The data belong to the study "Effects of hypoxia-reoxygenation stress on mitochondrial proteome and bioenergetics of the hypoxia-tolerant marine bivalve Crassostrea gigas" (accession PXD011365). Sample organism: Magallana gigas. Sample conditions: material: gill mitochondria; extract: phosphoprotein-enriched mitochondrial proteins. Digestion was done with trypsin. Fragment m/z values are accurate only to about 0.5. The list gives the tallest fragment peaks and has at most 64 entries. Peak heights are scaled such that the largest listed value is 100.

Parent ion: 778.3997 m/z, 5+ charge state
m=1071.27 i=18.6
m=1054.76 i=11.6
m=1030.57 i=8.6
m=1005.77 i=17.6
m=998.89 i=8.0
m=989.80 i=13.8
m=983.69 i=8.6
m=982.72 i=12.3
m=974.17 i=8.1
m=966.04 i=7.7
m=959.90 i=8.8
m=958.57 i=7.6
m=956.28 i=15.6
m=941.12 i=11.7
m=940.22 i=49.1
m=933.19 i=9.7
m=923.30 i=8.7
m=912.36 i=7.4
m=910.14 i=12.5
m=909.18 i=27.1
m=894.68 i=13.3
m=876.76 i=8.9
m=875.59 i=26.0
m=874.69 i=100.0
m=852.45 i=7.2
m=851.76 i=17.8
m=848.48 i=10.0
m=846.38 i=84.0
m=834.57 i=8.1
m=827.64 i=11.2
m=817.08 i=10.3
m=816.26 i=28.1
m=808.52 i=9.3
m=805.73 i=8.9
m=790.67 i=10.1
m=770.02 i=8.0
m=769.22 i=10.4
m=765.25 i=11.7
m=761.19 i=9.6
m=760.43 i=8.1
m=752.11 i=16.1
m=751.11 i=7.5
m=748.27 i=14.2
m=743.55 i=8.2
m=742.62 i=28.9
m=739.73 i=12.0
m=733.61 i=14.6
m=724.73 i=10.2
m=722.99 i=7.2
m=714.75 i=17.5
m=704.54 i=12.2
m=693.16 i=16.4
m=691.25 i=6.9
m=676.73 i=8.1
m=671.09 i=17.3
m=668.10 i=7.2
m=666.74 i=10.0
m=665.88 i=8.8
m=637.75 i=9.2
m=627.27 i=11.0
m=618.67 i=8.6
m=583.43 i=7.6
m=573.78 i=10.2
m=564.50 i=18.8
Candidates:
1. ELPDEDKIELAVINPAYVMGPVINGSMSTSSEVVKR: 0.90
Formula: C169H279N43O57S2
Calculated mass: 3886.9696 Da
Precursor error: -1.9 ppm
Explained intensity: 31%
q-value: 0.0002
Observed mass: 3886.962 Da
Fragment matches:
691.25	y_13++
940.22	y_18++
989.80	y_19++
846.38	y_24+++
1005.77	b_18++
627.27	b_11++ or y_18+++
874.69	b_16++ or y_17++
1071.27	y_20++ or b_19++